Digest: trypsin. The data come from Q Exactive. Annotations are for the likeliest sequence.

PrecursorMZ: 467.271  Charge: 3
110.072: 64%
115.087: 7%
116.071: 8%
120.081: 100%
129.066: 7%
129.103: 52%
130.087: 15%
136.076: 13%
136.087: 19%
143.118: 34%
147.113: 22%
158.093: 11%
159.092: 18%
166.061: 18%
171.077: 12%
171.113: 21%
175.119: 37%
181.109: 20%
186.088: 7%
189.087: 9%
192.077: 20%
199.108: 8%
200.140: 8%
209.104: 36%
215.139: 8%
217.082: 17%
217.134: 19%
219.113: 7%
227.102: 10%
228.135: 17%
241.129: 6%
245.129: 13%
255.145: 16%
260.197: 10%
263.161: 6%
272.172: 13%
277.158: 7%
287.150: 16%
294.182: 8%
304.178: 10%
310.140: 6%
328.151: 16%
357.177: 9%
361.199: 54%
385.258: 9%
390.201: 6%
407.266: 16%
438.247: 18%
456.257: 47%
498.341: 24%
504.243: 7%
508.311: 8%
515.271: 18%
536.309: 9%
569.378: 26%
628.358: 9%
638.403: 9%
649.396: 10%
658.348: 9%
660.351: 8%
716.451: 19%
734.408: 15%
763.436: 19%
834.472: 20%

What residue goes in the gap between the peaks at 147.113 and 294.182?
That is a gap of 147.069, so it matches phenylalanine (F) (residue mass 147.068).

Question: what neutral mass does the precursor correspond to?
Using (m/z − 1.00728) × 3, the mass is 1398.791 Da.

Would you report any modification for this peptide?
Negative.

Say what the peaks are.
- 147.113: y1 +K
- 294.182: y2 +F
- 407.266: y3 +L
- 508.311: y4 +T
- 734.408: y6 +PE
- 456.257: b4
- 277.158: b5(2+) +P
- 129.103: y1-H2O
- 130.087: y1-NH3
- 241.129: b2-NH3
- 438.247: b4-H2O
- 310.140: int. PET-H2O
- 328.151: int. PET
- 120.081: immonium F

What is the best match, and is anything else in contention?
TRPTPLPETLFK
How sure: confident, 99%
Other possibilities: n/a